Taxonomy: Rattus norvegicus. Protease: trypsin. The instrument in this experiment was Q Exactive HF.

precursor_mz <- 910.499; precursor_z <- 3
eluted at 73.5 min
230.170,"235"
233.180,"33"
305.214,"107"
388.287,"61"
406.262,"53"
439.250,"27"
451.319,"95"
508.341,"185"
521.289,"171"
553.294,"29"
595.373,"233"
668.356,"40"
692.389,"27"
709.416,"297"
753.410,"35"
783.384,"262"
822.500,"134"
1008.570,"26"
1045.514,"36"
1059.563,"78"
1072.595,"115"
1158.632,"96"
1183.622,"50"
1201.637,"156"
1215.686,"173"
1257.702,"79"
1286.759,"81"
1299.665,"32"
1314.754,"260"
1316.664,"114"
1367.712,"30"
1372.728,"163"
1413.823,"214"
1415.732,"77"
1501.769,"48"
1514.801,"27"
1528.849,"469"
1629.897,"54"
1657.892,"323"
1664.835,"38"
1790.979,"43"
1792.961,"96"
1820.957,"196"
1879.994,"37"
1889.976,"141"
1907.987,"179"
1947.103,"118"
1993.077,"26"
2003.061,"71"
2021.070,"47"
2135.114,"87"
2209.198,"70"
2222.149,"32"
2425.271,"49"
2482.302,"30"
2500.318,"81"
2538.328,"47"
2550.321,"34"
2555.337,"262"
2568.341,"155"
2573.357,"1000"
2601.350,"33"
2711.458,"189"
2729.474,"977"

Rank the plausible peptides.
[+304.2071]-TDFDK[+304.2071]VVDEYSLNSGK[+304.2071]
How sure: 0.99

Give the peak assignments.
tag ion	305.21
b1	406.26
y1	451.32
y2	508.34
b2	521.29
y3	595.37
b3	668.36
y4-NH3	692.39
y4	709.42
b4	783.38
y5	822.50
y7	1072.60
y8-H2O	1183.62
y8	1201.64
b5	1215.69
a6	1286.76
b6	1314.75
y9	1316.66
b7	1413.82
y10	1415.73
y11	1514.80
b8	1528.85
a9	1629.90
b9	1657.89
a10	1792.96
b10	1820.96
a11	1879.99
b11-H2O	1889.98
b11	1907.99
y12	1947.10
a12	1993.08
b12-H2O	2003.06
b12	2021.07
b13	2135.11
y14	2209.20
b14	2222.15
parent	2729.47

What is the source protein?
Hexokinase-1 (Hk1, P05708), residues 723 to 738.